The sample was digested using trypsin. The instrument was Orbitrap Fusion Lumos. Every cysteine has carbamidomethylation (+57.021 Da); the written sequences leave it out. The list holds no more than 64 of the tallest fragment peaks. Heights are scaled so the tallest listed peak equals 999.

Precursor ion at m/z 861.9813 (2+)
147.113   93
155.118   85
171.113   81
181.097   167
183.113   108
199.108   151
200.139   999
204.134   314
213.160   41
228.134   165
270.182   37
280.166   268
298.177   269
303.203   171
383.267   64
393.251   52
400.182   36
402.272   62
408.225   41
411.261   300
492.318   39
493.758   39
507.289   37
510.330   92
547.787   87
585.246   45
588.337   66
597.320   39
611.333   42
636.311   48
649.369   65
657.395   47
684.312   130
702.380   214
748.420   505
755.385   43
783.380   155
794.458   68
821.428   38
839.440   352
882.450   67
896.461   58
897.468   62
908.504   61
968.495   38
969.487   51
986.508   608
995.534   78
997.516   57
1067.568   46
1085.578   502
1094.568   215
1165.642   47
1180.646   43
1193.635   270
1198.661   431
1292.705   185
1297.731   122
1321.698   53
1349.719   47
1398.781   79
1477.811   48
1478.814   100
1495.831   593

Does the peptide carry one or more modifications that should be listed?
None to report.

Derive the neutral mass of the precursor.
Computed: 1721.948 Da. Method: (m/z − 1.00728) × 2.

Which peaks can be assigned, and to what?
147.113 → y1 +K
204.134 → y2 +G
303.203 → y3 +V
402.272 → y4 +V
588.337 → y6 +GE
702.380 → y7 +N
839.440 → y8 +H
986.508 → y9 +F
493.758 → y9 2+
1085.578 → y10 +V
1198.661 → y11 +L
1297.731 → y12 +V
649.369 → y12 2+
1398.781 → y13 +T
1495.831 → y14 +P
748.420 → y14 2+
228.134 → b2 +NI
1321.698 → b12
821.428 → y8-H2O
968.495 → y9-H2O
969.487 → y9-NH3
1067.568 → y10-H2O
1180.646 → y11-H2O
1477.811 → y14-H2O
1478.814 → y14-NH3
408.225 → b4-H2O
507.289 → b5-H2O
200.139 → a2
171.113 → int(PT-CO)
181.097 → int(PT-H2O)
199.108 → int(PT)
213.160 → int(VL)
280.166 → int(PTV-H2O)
298.177 → int(PTV)
400.182 → int(NGEV)
411.261 → int(IPTV)
510.330 → int(PTVLV)
657.395 → int(PTVLVF)

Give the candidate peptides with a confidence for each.
NIPTVLVFHNGEVVGK - 99%

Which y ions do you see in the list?
y1, y2, y3, y4, y6, y7, y8, y9, y10, y11, y12, y13 and y14.

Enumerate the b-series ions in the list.
b2 and b12.

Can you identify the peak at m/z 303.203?
The peak at m/z 303.203 belongs to y3, i.e. the last 3 residues (VGK), charge 1+.